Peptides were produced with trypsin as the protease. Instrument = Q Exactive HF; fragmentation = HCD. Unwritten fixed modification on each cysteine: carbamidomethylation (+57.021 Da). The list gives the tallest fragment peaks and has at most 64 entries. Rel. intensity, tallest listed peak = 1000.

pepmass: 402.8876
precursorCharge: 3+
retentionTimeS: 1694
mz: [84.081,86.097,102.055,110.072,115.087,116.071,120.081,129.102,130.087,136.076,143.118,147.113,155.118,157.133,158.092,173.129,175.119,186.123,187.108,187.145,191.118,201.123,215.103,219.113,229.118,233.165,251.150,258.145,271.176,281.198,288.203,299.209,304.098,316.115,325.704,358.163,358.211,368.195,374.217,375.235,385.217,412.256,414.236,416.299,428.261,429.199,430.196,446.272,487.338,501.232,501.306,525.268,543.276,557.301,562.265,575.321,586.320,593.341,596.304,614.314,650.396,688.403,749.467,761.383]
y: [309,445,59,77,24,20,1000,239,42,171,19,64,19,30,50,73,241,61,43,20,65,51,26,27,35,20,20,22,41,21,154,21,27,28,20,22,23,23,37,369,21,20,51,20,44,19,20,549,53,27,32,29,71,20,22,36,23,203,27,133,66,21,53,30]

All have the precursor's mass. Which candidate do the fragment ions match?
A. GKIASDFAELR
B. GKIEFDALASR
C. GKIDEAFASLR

GKIDEAFASLR, choice C. Count of matched b and y ions: 5 for A, 6 for B and 12 for C.

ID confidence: 99%
Explained peaks:
84.081,immonium K-NH3
86.097,immonium L/I
102.055,immonium E
120.081,immonium F
158.092,y1-NH3
173.129,int(SL-CO)
175.119,y1
186.123,b2
191.118,int(AF-CO)
201.123,int(SL)
219.113,int(AF)
229.118,int(ID)
271.176,y2-NH3
281.198,b3-H2O
288.203,y2
299.209,b3
316.115,int(DEA)
358.163,int(IDE)
358.211,y3-NH3
375.235,y3
414.236,b4
428.261,y4-H2O
429.199,int(IDEA)
446.272,y4
525.268,b5-H2O
543.276,b5
575.321,y10++
586.320,a6
593.341,y5
596.304,b6-H2O
614.314,b6
761.383,b7